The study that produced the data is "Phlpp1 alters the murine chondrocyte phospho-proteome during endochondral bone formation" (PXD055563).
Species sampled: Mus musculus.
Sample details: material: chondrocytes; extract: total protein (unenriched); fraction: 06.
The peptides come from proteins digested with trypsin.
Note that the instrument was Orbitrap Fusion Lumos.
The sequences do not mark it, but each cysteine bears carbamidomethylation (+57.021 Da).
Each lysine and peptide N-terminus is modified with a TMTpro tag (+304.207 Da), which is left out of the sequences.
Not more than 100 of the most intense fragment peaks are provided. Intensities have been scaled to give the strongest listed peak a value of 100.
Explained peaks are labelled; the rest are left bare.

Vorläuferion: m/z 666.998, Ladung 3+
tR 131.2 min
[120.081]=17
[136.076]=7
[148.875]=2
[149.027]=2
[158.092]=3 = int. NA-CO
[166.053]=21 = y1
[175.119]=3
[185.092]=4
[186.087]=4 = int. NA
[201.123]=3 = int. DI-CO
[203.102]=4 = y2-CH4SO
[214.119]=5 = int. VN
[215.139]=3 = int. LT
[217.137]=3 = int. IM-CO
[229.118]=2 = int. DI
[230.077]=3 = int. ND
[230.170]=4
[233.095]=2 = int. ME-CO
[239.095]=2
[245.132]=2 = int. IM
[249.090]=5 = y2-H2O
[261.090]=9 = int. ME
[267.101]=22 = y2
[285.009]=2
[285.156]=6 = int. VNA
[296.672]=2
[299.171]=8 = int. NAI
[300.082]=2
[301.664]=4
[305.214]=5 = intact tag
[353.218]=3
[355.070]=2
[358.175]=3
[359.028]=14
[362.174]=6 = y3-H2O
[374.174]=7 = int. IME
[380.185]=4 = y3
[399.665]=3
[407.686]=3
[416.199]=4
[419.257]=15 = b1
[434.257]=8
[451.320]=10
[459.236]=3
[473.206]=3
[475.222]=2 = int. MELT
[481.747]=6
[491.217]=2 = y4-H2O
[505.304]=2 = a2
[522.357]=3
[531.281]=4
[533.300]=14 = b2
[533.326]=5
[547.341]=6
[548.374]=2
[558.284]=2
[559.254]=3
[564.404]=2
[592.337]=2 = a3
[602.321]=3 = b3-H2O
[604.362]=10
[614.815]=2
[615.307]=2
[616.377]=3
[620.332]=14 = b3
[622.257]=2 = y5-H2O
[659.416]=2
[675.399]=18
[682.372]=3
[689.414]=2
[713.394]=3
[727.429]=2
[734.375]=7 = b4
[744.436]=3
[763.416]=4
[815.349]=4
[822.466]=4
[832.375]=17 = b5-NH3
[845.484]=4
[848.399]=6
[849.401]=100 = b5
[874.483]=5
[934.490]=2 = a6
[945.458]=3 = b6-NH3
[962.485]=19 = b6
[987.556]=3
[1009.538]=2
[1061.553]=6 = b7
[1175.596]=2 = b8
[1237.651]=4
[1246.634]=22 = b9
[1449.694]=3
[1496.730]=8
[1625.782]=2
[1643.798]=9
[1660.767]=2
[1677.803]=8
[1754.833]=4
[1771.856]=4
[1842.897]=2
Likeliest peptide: NNSNDIVNAIMELTM(ox), probability 0.99
Calculated monoisotopic mass: 1997.9723 Da | Protein: Nascent polypeptide-associated complex subunit alpha (Naca, Q60817) | Location: 201-215 | Taxon: Mus musculus